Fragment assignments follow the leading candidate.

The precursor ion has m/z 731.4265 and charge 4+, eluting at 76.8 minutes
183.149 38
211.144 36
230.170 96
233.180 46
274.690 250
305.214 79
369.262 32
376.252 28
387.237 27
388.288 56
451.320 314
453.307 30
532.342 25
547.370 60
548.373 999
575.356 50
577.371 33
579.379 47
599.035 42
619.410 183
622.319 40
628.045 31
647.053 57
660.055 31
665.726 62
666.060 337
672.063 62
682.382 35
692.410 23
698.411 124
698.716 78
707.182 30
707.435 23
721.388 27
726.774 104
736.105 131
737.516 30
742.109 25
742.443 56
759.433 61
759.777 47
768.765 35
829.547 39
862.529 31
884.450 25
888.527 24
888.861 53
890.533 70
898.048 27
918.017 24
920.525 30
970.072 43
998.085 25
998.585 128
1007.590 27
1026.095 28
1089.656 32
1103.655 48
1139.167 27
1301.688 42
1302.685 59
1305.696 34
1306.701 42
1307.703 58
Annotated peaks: y1 +K[TMTpro] (451.32); y2 +P (548.37); y2^2 (274.69); y3 +A (619.41); y5 +PL (829.55); b1 +[TMTpro]-K[TMTpro] (737.52); b1^2 (369.26); b11^3 (698.72); b13^3 +PL (768.77); b3-98^2 (453.31); b7-98^2 (862.53); b8-98^2 (898.05); b10-98^2 (970.07); b11-98^2 (998.59); b13-98^2 (1103.66); b14-98^2 (1139.17); internal-PL-28 (183.15); internal-PL (211.14); whole tag (305.21)
Possible peptides:
* [TMTpro]-K[TMTpro]VS[Phospho]K[TMTpro]QEEASGGPLAPK[TMTpro], very high
Elemental formula: C102[13C]28H221N24[15N]8O39P
Calculated mass: 2921.6733 Da
Precursor error: +1.2 ppm
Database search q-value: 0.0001
Source protein: Vasodilator-stimulated phosphoprotein (Vasp, P70460)
Position in protein: 233-248
Protein's organism: Mus musculus
Neutral mass: 2921.677 Da

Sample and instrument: Origin (species): Mus musculus. Experimental condition: material: pancreas tissue; extract: phosphopeptide enrichment (Fe-NTA). The protease used was trypsin. Note that the data were acquired on Orbitrap Fusion Lumos with HCD fragmentation.